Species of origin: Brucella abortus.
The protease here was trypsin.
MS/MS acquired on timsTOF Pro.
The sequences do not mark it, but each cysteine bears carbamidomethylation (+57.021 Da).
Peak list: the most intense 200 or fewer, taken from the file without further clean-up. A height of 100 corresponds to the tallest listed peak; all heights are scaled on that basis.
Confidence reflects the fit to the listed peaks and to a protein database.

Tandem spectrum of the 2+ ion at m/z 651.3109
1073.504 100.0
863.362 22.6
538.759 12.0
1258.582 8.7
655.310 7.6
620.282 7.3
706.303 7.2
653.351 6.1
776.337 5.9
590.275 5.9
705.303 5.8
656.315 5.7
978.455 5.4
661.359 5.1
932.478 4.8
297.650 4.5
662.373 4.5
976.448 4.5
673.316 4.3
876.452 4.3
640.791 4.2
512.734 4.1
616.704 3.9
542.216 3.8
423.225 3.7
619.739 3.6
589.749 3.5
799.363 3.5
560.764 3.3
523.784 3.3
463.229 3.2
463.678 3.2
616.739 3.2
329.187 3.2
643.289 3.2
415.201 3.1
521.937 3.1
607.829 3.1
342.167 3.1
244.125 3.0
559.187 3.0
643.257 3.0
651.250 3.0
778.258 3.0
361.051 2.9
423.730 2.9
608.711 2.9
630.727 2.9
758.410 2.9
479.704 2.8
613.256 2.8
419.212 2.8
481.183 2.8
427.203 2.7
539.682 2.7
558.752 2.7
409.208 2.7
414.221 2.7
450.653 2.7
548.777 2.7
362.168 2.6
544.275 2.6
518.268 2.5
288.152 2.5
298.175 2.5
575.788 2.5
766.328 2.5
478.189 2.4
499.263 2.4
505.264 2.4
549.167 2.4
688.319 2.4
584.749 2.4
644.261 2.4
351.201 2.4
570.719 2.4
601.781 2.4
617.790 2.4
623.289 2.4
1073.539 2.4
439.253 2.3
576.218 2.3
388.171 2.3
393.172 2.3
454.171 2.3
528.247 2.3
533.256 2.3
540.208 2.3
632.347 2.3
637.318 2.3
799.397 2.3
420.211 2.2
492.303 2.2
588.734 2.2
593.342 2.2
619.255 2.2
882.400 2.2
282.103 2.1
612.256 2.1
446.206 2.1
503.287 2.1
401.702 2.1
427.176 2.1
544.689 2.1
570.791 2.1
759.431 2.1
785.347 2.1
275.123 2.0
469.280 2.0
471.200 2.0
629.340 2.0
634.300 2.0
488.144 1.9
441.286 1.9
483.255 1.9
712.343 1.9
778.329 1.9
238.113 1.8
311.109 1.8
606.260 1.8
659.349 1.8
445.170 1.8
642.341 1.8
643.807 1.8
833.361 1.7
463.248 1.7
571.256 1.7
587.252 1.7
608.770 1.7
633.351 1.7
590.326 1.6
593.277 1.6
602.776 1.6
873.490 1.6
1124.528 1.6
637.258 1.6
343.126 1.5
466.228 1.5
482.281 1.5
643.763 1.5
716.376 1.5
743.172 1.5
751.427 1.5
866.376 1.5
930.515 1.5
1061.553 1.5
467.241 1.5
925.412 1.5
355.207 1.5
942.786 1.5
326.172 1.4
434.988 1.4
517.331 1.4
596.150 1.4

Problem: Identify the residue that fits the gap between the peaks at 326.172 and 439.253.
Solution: It works out to 113.081, which fits leucine or isoleucine (L/I) (residue mass 113.084).

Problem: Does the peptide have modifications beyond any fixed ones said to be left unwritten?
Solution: Yes, list oxidation on M11.

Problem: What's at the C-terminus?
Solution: Arginine (R).

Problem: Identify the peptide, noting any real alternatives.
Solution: VEPLSADGNPM(+15.99)R
Probability: 0.99

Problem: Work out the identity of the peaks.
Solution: 298.175 (a3), 326.172 (b3), 419.212 (y3), 439.253 (b4), 528.247 (y10-18(2+)), 533.256 (y4), 590.275 (y5), 593.277 (y11-17(2+)), 601.781 (y11(2+)), 705.303 (y6), 712.343 (b7), 776.337 (y7), 863.362 (y8), 866.376 (b9-17), 976.448 (y9), 1073.504 (y10)

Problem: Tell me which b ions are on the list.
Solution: b3, b4 and b7.

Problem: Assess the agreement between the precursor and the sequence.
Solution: The m/z calculates to 651.3114, so the error is -0.7 ppm.

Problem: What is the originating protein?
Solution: Ancillary SecYEG translocon subunit (BruAb1_0400, Q57EY7), residues 155 to 166.